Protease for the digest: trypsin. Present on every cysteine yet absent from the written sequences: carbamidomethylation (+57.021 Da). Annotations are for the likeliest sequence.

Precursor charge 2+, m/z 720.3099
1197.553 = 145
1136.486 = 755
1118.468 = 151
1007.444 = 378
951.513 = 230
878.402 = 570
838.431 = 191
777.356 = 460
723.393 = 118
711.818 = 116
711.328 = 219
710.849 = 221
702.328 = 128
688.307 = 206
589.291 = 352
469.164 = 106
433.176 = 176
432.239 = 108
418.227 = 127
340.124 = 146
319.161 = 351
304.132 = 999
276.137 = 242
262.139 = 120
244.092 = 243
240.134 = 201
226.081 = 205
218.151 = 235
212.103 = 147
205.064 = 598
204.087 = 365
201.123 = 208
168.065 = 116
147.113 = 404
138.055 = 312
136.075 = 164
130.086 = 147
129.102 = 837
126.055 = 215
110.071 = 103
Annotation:
- y1-H2O, 129.102
- y1-NH3, 130.086
- y1, 147.113
- b2, 205.064
- b3-CH4SO, 240.134
- y2, 262.139
- a3, 276.137
- b3, 304.132
- y3, 319.161
- y4, 418.227
- b4, 433.176
- y6, 589.291
- precursor-CH4SO^2, 688.307
- y7-H2O, 702.328
- y8, 777.356
- y9, 878.402
- y10, 1007.444
- y11-H2O, 1118.468
- y11, 1136.486
Matches:
  M[+15.9949]GVEETGMGNVGDK (99%)
Formula: C56H94N16O24S2 | Mass error: -1.1 ppm | Matched intensity: 65% | Precursor neutral mass: 1438.605 Da